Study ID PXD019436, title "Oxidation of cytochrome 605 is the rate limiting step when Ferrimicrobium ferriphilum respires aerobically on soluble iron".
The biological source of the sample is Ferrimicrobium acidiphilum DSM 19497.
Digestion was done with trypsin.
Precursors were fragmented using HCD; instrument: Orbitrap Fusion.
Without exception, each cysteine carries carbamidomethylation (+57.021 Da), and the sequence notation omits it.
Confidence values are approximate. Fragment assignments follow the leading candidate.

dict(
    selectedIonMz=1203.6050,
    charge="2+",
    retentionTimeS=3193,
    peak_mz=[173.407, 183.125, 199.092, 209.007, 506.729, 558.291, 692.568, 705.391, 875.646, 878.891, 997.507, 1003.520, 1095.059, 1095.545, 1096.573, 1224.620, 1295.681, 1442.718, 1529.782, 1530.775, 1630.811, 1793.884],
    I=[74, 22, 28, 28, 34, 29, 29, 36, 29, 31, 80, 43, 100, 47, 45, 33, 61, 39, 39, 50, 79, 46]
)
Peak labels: y7 705.39, y9 997.51, y10 1096.57, y11 1224.62, y12 1295.68, y13 1442.72, y14 1529.78, y15 1630.81, y16 1793.88, int. PSPLY 558.29, y14 M+1 1530.78
Best match: FAPSPLYTSFAQVYEGVMALSK (probable, 90%)
Mods: none | Theoretical neutral mass: 2405.1977 Da | Precursor error: -0.9 ppm | Cleavages seen: 9 of 21 | Protein match: Kynureninase (kynU, A0A0D8FX77) | Organism: Ferrimicrobium acidiphilum